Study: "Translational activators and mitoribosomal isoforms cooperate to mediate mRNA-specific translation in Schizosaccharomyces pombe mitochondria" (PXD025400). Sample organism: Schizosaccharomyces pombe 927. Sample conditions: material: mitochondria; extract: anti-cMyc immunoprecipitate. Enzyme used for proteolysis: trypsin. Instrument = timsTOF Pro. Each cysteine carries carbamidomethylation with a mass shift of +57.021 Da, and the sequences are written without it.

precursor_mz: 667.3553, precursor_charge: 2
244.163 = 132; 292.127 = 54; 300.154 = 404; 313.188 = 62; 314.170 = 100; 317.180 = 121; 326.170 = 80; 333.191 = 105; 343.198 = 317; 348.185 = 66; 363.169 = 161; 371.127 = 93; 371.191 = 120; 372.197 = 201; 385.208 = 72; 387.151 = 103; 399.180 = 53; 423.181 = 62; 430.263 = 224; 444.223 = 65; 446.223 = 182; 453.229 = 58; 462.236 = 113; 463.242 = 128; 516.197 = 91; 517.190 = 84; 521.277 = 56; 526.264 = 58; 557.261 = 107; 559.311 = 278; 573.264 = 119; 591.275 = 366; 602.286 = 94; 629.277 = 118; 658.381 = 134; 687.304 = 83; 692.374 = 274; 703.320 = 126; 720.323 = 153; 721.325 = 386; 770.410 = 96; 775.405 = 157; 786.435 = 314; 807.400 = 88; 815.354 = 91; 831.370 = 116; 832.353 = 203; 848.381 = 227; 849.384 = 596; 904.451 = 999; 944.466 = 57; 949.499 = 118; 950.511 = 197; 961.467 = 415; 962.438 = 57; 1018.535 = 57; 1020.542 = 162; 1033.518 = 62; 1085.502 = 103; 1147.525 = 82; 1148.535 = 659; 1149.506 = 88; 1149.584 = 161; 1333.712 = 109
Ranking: {"LAEAYQVLSDPK": "very strong, 99%"}
Modifications: none; Formula: C60H96N14O20; Precursor mass error: +2.6 ppm; Cleavages seen: 8 of 11; Source protein: Uncharacterized J domain-containing protein C3E7.11c (SPBC3E7.11c, O59731); Order taken from the database: L1-A2, S9-D10, P11-K12
Peaks accounted for:
244.163 = 132 y2; 292.127 = 54 n/a; 300.154 = 404 n/a; 313.188 = 62 n/a; 314.170 = 100 b3; 317.180 = 121 n/a; 326.170 = 80 n/a; 333.191 = 105 n/a; 343.198 = 317 n/a; 348.185 = 66 n/a; 363.169 = 161 n/a; 371.127 = 93 n/a; 371.191 = 120 n/a; 372.197 = 201 n/a; 385.208 = 72 b4; 387.151 = 103 n/a; 399.180 = 53 n/a; 423.181 = 62 n/a; 430.263 = 224 n/a; 444.223 = 65 n/a; 446.223 = 182 y4; 453.229 = 58 n/a; 462.236 = 113 n/a; 463.242 = 128 n/a; 516.197 = 91 n/a; 517.190 = 84 n/a; 521.277 = 56 n/a; 526.264 = 58 n/a; 557.261 = 107 n/a; 559.311 = 278 y5; 573.264 = 119 n/a; 591.275 = 366 n/a; 602.286 = 94 n/a; 629.277 = 118 n/a; 658.381 = 134 y6; 687.304 = 83 n/a; 692.374 = 274 n/a; 703.320 = 126 n/a; 720.323 = 153 n/a; 721.325 = 386 n/a; 770.410 = 96 n/a; 775.405 = 157 b7; 786.435 = 314 y7; 807.400 = 88 n/a; 815.354 = 91 n/a; 831.370 = 116 n/a; 832.353 = 203 n/a; 848.381 = 227 n/a; 849.384 = 596 n/a; 904.451 = 999 n/a; 944.466 = 57 n/a; 949.499 = 118 y8; 950.511 = 197 n/a; 961.467 = 415 n/a; 962.438 = 57 n/a; 1018.535 = 57 n/a; 1020.542 = 162 y9; 1033.518 = 62 n/a; 1085.502 = 103 n/a; 1147.525 = 82 n/a; 1148.535 = 659 n/a; 1149.506 = 88 n/a; 1149.584 = 161 y10; 1333.712 = 109 n/a
Likely co-fragmented peptide: AIDAIQEEEWK, 2+, precursor 666.33. Ions: 300.154 (b3), 333.191 (y2), 371.191 (b4), 462.236 (y3), 591.275 (y4), 720.323 (y5), 848.381 (y6), 961.467 (y7), 1147.525 (y9)